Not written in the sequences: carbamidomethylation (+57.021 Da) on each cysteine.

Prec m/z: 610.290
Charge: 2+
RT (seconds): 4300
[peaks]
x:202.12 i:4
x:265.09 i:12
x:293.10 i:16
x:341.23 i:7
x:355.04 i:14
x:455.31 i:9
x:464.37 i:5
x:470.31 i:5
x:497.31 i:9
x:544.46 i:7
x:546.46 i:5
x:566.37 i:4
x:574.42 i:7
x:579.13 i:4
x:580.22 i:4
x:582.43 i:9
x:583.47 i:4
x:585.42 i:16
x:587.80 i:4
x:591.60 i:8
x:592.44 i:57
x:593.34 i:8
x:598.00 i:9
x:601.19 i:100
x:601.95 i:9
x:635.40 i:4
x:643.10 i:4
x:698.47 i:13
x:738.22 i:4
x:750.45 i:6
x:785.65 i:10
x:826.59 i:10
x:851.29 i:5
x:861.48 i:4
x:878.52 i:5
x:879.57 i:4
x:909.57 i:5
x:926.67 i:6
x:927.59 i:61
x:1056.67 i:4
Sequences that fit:
1. YETQLDEWK(+8) | very strong, 99%
Intensity explained: 58%; Cleavages seen: 7 of 8; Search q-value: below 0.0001; Protein's organism: Staphylococcus aureus; Order not fixed by the main ion series: W8-K9
Assignments: 601.19 precursor-H2O^2, 927.59 y7, 585.42 y4, 293.10 b2 or y4^2, 698.47 y5, 265.09 a2, 826.59 y6, 455.31 y7-H2O^2, 341.23 y2, 750.45 b6, 470.31 y3, 909.57 y7-H2O, 464.37 y7^2, 1056.67 y8, 861.48 b7-H2O, 635.40 b5

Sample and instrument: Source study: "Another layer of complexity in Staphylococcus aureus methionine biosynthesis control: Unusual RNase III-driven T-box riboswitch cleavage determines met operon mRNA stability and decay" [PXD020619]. Sample species: Staphylococcus aureus subsp. aureus str. Newman. The digesting enzyme was trypsin. Acquired with CID fragmentation. Fragment m/z values are accurate only to about 0.5.